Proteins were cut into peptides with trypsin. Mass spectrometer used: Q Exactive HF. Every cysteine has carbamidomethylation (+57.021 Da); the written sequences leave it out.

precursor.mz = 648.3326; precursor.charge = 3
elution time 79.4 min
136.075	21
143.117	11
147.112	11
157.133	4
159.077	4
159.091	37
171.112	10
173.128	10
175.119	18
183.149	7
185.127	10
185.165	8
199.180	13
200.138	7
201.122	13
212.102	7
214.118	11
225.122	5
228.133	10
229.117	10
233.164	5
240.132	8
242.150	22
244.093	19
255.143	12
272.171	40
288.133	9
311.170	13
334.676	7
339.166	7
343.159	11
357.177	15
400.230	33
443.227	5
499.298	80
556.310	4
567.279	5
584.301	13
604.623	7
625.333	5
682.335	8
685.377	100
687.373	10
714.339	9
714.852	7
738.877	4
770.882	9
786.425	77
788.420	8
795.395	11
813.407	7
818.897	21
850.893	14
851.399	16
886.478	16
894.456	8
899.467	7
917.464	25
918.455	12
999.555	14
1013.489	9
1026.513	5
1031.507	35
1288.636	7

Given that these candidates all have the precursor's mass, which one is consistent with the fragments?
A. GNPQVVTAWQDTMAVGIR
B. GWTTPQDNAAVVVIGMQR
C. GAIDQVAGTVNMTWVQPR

Candidate C. Series b and y, matched ions: 2 for A, 1 for B and 14 for C.

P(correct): 99%
Fragment annotation: 143.117 = int VA-CO, 157.133 = int AI-CO, 159.077 = int GT, 159.091 = Imm-W, 171.112 = int VA, 173.128 = int TV-CO, 175.119 = y1, 185.127 = int AI, 200.138 = int QV-CO, 201.122 = int TV, 214.118 = int VN, 228.133 = int QV, 229.117 = int ID, 242.150 = b3, 244.093 = int DQ, 255.143 = y2-NH3, 272.171 = y2, 288.133 = int TW, 334.676 = y5-NH3^2+, 339.166 = b4-H2O, 343.159 = int DQV, 357.177 = b4, 400.230 = y3, 499.298 = y4, 556.310 = a6, 567.279 = b6-NH3, 584.301 = b6, 685.377 = y5, 786.425 = y6, 795.395 = b9-H2O, 813.407 = b9, 917.464 = y7, 1013.489 = y8-H2O, 1026.513 = b11, 1031.507 = y8, 1288.636 = y11